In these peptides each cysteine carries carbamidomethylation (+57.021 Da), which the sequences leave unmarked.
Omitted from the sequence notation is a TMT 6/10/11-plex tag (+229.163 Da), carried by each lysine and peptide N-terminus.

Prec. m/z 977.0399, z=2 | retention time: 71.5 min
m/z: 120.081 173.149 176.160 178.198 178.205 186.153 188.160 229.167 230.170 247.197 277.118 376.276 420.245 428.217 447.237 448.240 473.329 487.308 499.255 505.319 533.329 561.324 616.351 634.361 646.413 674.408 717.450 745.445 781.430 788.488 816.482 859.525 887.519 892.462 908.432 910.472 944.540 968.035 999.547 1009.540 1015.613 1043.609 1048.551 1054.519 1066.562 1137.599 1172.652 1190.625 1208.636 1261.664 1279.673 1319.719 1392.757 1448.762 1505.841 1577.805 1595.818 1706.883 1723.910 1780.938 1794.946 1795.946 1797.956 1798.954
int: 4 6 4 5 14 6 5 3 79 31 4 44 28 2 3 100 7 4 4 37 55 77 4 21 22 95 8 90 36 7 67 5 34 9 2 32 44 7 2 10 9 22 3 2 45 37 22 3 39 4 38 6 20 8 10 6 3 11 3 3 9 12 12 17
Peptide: W[+31.9898]LLAAAGVEFEEK
Posterior probability: 90%
Modifications: dioxidation on W1
Molecular formula: C85[13C]8H143N17[15N]2O26
Theoretical neutral mass: 1952.0661 Da
Precursor mass error: -0.4 ppm
Matched intensity: 88%
Bond coverage: 12 of 12
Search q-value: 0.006
Measured neutral mass: 1952.065 Da
Annotation:
| m/z | ion |
|---|---|
| 120.081 | imm(F) |
| 230.170 | cleaved tag |
| 277.118 | internal EF |
| 376.276 | y1 |
| 420.245 | a1 |
| 448.240 | b1 |
| 487.308 | y2-H2O |
| 505.319 | y2 |
| 533.329 | a2 |
| 561.324 | b2 |
| 616.351 | y3-H2O |
| 634.361 | y3 |
| 646.413 | a3 |
| 674.408 | b3 |
| 717.450 | a4 |
| 745.445 | b4 |
| 781.430 | y4 |
| 788.488 | a5 |
| 816.482 | b5 |
| 859.525 | a6 |
| 887.519 | b6 |
| 892.462 | y5-H2O |
| 910.472 | y5 |
| 944.540 | b7 |
| 968.035 | p-H2O++ |
| 1009.540 | y6 |
| 1015.613 | a8 |
| 1043.609 | b8 |
| 1048.551 | y7-H2O |
| 1066.562 | y7 |
| 1137.599 | y8 |
| 1172.652 | b9 |
| 1190.625 | y9-H2O |
| 1208.636 | y9 |
| 1261.664 | y10-H2O |
| 1279.673 | y10 |
| 1319.719 | b10 |
| 1392.757 | y11 |
| 1448.762 | b11 |
| 1505.841 | y12 |
| 1577.805 | b12 |

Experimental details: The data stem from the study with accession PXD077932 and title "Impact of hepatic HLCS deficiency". The sample derives from Mus musculus. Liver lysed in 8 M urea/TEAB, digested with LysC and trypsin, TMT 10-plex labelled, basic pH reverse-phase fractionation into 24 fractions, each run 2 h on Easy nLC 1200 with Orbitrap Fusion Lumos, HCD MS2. For digestion, trypsin was used. Spectra from Orbitrap Fusion Lumos, fragmentation method HCD.